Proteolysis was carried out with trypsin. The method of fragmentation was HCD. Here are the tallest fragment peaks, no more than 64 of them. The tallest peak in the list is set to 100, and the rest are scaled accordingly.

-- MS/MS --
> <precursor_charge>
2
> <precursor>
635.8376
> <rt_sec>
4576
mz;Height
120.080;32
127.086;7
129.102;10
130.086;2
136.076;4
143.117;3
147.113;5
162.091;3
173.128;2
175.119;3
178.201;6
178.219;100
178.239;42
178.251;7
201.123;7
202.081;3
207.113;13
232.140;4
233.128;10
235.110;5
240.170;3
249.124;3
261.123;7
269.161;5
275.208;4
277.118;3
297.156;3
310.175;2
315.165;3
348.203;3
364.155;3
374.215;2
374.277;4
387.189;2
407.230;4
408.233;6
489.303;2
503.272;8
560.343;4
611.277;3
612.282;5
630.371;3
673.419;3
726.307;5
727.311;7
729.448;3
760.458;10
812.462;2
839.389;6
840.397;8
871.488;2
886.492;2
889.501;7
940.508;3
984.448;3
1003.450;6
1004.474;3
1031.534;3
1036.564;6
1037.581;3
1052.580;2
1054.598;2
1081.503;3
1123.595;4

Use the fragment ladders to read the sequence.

Since the precursor at m/z 635.8376 has charge 2+, its neutral mass is 1269.661 Da.

y ions in order from the C-terminus, measured from water plus a proton (19.018):
y1 147.113: +128.095 = K
y2 275.208: +128.095 = K
y3 374.277: +99.069 = V
y4 489.303: +115.026 = D
y5 560.343: +71.040 = A
y6 673.419: +113.076 = L/I
y7 760.458: +87.039 = S
y8 889.501: +129.043 = E
y9 1036.564: +147.063 = F
y10 1123.595: +87.031 = S
MH+ - last y ion: 147.07 = F

The matched sequence, FSFESLADVKK, has a theoretical mass of 1269.661 Da. Telling L from I takes more than these masses.

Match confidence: 0.99
Annotated peaks:
147.113,y1
275.208,y2
374.277,y3
489.303,y4
560.343,y5
673.419,y6
760.458,y7
889.501,y8
1036.564,y9
1123.595,y10
235.110,b2
129.102,y1-H2O
130.086,y1-NH3
871.488,y8-H2O
207.113,a2
387.189,int(SLAD)
120.080,F immonium